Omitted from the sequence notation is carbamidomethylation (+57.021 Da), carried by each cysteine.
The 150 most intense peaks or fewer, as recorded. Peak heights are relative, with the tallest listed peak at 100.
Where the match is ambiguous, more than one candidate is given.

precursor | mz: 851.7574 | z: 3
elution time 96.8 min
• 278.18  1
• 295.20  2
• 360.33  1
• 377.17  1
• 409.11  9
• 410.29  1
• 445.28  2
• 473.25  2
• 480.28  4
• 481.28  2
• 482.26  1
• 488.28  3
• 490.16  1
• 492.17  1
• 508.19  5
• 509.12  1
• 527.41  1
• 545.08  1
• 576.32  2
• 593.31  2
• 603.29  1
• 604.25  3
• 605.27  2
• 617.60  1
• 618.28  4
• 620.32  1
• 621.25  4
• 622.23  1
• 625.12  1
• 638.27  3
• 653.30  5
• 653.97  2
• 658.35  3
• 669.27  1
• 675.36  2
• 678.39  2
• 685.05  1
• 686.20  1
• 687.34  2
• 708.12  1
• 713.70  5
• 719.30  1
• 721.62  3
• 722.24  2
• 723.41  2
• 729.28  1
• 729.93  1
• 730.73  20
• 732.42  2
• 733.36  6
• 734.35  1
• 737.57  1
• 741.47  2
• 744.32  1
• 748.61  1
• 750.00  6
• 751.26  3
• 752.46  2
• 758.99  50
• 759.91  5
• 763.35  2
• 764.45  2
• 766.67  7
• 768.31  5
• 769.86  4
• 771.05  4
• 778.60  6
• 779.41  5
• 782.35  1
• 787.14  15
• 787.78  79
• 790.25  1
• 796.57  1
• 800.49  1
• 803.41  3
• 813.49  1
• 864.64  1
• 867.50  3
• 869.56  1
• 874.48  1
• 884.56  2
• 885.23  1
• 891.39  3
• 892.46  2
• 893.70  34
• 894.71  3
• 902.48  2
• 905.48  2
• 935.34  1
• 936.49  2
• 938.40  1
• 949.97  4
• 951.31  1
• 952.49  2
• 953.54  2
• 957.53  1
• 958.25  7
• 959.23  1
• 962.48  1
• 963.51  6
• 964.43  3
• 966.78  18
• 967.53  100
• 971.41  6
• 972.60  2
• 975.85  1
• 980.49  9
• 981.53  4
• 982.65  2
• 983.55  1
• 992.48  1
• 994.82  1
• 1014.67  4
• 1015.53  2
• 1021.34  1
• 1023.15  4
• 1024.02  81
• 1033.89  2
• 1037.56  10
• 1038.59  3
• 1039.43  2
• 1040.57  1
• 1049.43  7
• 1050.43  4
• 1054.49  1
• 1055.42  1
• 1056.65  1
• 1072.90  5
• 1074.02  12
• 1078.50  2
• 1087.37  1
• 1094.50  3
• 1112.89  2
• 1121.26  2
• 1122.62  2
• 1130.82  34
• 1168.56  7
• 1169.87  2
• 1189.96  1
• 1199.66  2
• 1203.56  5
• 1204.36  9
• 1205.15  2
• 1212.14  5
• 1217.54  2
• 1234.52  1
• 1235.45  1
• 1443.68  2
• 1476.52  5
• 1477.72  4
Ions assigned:
mz,ion
488.28,y4+
891.39,y7+ +QCD
1049.43,y9+ +GT
653.30,y12++ +AGK
730.73,y14++ +PG
758.99,y15++ +G
787.78,y16++ +G
893.70,y18++ +VL
1024.02,y20++ +IF
295.20,b2+ +MY
409.11,b3+ +N
508.19,b4+ +V
621.25,b5+ +I
768.31,b6+ +F
867.50,b7+ +V
980.49,b8+ +L
1037.56,b9+ +G
1094.50,b10+ +G
1203.56,b23++
604.25,b5-NH3+
963.51,b8-NH3+
593.31,a5+
966.78,y19++ or b19-H2O++
410.29,b3+ M+1
509.12,b4+ M+1
605.27,b5-NH3+ M+1
622.23,b5+ M+1
892.46,y7+ M+1
964.43,b8-NH3+ M+1
981.53,b8+ M+1
1038.59,b9+ M+1
1050.43,y9+ M+1
Best hit: MYNVIFVLGGPGAGKGTQCDRLAE
Est. probability: 99%
Modified residues: only the fixed ones
Elemental formula: C111H177N31O34S2
Matched intensity: 48%
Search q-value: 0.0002
From protein: Uridylate kinase (SPCC1795.05c, O59771)
Location: 1-24
Protein's organism: Schizosaccharomyces pombe
Observed mass: 2552.250 Da
Residues whose order the peaks leave open: M1-Y2, P11-G12, A13-K15, G16-T17, Q18-D20, R21-A23

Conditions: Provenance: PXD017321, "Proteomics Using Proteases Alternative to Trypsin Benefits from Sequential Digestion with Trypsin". The sample derives from Schizosaccharomyces pombe OY26. Recorded for this sample: strain: oy26; material: whole cell lysate; extract: in-gel digest with GluC. Proteolysis was carried out with Glu-C. Data were collected with CID fragmentation on LTQ Orbitrap Elite. The fragment scans are low resolution (about ±0.5 m/z).